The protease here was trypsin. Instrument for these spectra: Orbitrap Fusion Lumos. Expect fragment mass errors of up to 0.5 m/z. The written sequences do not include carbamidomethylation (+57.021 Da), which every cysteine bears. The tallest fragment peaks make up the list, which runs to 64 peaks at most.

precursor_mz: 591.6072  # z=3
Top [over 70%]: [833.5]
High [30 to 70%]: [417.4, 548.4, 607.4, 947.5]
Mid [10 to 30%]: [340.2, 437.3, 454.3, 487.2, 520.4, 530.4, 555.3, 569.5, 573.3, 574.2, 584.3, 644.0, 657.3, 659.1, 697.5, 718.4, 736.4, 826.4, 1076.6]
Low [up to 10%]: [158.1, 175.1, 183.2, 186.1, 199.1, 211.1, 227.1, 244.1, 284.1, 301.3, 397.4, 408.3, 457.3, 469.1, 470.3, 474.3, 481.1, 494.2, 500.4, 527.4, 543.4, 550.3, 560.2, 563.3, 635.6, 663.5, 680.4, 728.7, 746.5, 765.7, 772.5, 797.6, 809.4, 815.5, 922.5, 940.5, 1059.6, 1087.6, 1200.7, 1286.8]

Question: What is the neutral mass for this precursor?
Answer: With 1.00728 as the proton mass, (m/z − 1.00728) × 3 = 1771.800 Da.

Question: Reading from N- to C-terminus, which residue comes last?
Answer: Arginine, symbol R.

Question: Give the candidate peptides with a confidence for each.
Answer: NADGEPIENPEGLFDR [0.99]

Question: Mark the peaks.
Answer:
y1+ 175.1
b2+ 186.1
b3-NH3+ 284.1
b3+ 301.3
y7++ 417.4
y3+ 437.3
y8++ 474.3
b5+ 487.2
y4+ 550.3
b6+ 584.3
y5+ 607.4
y11++ 644.0
b7-NH3+ 680.4
b7+ 697.5
y6-H2O+ 718.4
y6+ 736.4
y7-H2O+ 815.5
b8+ 826.4
y7+ 833.5
b9+ 940.5
y8+ 947.5
y9+ 1076.6
y11+ 1286.8

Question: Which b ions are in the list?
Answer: b2, b3, b5, b6, b7, b8 and b9.

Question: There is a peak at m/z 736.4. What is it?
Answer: m/z 736.4 is assigned as y6+, that is, the last 6 residues (EGLFDR), charge 1+.

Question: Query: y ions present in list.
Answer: y1, y3, y4, y5, y6, y7, y8, y9 and y11.